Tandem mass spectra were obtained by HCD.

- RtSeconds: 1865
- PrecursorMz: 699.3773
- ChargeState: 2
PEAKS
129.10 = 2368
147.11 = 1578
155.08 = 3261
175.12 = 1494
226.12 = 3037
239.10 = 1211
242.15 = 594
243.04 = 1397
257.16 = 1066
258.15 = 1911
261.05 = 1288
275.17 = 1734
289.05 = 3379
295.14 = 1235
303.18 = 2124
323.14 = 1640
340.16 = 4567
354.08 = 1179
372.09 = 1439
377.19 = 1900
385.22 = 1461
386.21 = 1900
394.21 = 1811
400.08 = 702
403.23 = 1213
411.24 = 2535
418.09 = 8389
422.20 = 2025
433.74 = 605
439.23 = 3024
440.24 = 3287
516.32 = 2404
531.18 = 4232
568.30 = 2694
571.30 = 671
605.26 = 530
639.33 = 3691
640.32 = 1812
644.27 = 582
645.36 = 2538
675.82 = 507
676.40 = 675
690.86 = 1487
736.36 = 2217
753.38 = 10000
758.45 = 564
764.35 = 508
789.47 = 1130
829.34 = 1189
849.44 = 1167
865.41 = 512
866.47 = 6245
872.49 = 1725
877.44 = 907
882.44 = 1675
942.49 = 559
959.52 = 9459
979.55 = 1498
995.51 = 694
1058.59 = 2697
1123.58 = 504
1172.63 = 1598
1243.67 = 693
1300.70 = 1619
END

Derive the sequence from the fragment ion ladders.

Precursor m/z 699.3773 at 2+ works out to 1396.740 Da neutral mass.

Start at 19.018 (water plus a proton) and follow the y series from the C-terminus:
y1 147.11: +128.09 = K
y2 275.17: +128.06 = Q
y3 403.23: +128.06 = Q
y4 516.32: +113.09 = L/I
y5 645.36: +129.04 = maybe E
y6 758.45: +113.09 = L/I
y7 872.49: +114.04 = N
y8 959.52: +87.03 = S
y9 1058.59: +99.07 = V
y10 1172.63: +114.04 = N
y11 1243.67: +71.04 = A
y12 1300.70: +57.03 = G
Whole peptide (MH+) minus the last y ion: 97.05 = P

b-ion ladder, read starting at the N-terminus, from a single proton (1.007):
b2 155.08: +154.07 = a gap, perhaps G + P
b3 226.12: +71.04 = A
b4 340.16: +114.04 = N
b5 439.23: +99.07 = V
b 882.44: +443.21 = an unread stretch
b 995.51: +113.07 = L/I
b 1123.58: +128.07 = Q
Spacing between the final b ion and MH+ minus water: 256.16 = a gap, perhaps K + Q

From these steps alone: PGANVSNL[129.04 Da]LQQK. L is written for L/I.

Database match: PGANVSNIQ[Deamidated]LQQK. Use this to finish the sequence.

- Q[Deamidated]: calculated 129.043, observed 129.04
The whole peptide comes to 1396.731 Da, against 1396.740 measured.

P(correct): 0.99
Peaks accounted for: 129.10 = y1-H2O; 147.11 = y1; 155.08 = b2; 226.12 = b3; 242.15 = LQ internal; 257.16 = y2-H2O; 258.15 = y2-NH3; 275.17 = y2; 323.14 = b4-NH3; 340.16 = b4; 385.22 = y3-H2O; 386.21 = y3-NH3; 403.23 = y3; 411.24 = a5; 422.20 = b5-NH3; 439.23 = b5; 516.32 = y4; 645.36 = y5; 690.86 = parent-NH3 2+; 736.36 = b8-NH3; 758.45 = y6; 865.41 = b9-NH3; 872.49 = y7; 882.44 = b9; 942.49 = y8-NH3; 959.52 = y8; 995.51 = b10; 1058.59 = y9; 1123.58 = b11; 1172.63 = y10; 1243.67 = y11; 1300.70 = y12